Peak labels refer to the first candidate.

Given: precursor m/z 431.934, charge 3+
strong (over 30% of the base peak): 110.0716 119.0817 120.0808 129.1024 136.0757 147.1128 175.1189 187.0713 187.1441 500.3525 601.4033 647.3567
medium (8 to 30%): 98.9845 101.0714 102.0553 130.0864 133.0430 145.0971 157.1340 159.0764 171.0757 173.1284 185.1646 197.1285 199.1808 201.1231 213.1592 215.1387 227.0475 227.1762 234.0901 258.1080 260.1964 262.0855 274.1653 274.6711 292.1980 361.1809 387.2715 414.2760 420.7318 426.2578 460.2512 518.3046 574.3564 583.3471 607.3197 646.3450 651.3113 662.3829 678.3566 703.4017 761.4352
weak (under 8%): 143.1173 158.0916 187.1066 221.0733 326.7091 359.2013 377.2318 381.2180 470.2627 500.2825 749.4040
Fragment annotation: 147.1128 y1 +K | 260.1964 y2 +L | 574.3564 y5 +VNT | 703.4017 y6 +E | 420.7318 y7²⁺ +H | 470.2627 y8²⁺ +V | 583.3471 y10²⁺ +LL | 129.1024 y1-H2O | 130.0864 y1-NH3 | 426.2578 precursor-NH3³⁺ | 102.0553 imm. E | 110.0716 imm. H
Possible peptides:
#1 KLLVHEVNTLK [0.99]
Calculated monoisotopic mass: 1292.7816 Da; Matched intensity: 25%; Cleavages seen: 7 of 10; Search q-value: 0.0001; Observed mass: 1292.780 Da

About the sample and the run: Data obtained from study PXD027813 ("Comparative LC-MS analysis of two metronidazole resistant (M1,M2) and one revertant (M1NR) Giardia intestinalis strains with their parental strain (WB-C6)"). The analysed material came from Giardia lamblia ATCC 50803. Recorded for this sample: material: trophozoite cells; medium: TYI-S-33; strain: WB-C6; genotype: parental, metronidazole sensitive. Digested with trypsin. The peptide ions were fragmented by HCD; the mass spectrometer was Q Exactive Plus.